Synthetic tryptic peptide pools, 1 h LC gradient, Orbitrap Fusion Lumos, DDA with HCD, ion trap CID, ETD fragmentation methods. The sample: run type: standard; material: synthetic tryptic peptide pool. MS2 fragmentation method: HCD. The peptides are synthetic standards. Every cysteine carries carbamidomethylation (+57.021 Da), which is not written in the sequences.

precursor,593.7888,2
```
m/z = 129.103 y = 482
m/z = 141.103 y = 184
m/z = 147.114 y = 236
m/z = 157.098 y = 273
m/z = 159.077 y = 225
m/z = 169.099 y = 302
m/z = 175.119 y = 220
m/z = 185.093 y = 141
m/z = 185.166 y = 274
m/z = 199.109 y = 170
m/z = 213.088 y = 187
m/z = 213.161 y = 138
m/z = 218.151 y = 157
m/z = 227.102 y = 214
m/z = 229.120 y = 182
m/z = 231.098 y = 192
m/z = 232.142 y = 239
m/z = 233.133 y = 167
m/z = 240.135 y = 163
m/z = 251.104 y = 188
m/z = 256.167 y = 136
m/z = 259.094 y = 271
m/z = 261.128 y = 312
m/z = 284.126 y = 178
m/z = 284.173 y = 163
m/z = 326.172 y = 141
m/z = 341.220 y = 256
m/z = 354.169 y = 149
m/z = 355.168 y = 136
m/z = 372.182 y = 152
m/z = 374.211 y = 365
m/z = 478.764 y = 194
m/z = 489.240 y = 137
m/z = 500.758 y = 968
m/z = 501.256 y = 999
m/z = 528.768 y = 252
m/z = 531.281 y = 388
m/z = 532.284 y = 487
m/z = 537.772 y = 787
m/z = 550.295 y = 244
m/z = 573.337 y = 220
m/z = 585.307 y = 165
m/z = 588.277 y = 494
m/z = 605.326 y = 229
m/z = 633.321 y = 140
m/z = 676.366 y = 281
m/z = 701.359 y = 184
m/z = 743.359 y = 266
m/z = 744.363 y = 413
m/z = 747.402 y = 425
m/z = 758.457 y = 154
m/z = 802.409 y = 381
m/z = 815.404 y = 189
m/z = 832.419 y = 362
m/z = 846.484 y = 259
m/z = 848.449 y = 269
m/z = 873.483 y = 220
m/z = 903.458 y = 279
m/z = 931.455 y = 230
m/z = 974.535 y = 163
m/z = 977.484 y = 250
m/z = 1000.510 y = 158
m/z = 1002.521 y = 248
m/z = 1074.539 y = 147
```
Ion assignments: 147.114: y1 +K, 284.173: y2 +H, 633.321: y5 +FMA, 832.419: y7 +AQ, 903.458: y8 +A, 1000.510: y9 +P, 500.758: y9++, 284.126: b3 +DAP, 129.103: y1-H2O, 159.077: a2, 240.135: internal APA, 501.256: y9++ iso1
Putative peptide: DAPAAQFMAHK (confident)
Modified residues: none; Chemical formula: C52H79N15O15S; Monoisotopic mass: 1185.5601 Da; Error: +2.5 ppm; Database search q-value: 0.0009; Precursor neutral mass: 1185.563 Da